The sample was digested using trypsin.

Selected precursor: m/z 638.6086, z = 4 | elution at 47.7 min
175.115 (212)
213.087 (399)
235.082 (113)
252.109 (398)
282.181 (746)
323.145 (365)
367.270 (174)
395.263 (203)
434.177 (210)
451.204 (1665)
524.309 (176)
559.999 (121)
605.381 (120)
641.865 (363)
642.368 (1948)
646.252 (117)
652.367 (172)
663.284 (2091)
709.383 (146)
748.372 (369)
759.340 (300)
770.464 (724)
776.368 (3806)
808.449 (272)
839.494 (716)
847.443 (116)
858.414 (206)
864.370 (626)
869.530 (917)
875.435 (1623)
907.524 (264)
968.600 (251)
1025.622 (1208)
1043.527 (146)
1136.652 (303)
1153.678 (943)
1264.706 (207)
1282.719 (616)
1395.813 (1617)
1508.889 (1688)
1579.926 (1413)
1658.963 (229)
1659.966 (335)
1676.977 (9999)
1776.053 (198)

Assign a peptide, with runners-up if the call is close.
NHAQPDIVPALLEQGVVKPNKQR - 0.99

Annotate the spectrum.
y15 1676.977, b7 776.368, b6 663.284, y5 642.368, y13 1508.889, b4 451.204, b8 875.435, y12 1395.813, y14 1579.926, y9 1025.622, y10 1153.678, y7 869.530, int PAL 282.181, y6 770.464, y11 1282.719, int PD 213.087, b2 252.109, a7 748.372, b3 323.145, y11++ 641.865, y15-NH3 1659.966, y10-NH3 1136.652, b7-NH3 759.340, y8 968.600, y15-H2O 1658.963, b4-NH3 434.177, y11-H2O 1264.706, b8-NH3 858.414, int PALL 395.263, y16 1776.053, int PALLE 524.309, int PALLEQ 652.367, b10 1043.527, b6-NH3 646.252, a8 847.443, b2-NH3 235.082

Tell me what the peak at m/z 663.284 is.
The ion at m/z 663.284 is b6, corresponding to the first 6 residues (NHAQPD), charge 1+.

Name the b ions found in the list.
b2, b3, b4, b6, b7, b8 and b10.

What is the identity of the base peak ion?
The annotation at m/z 1676.977 is y15, which stands for the last 15 residues (PALLEQGVVKPNKQR), charge 1+.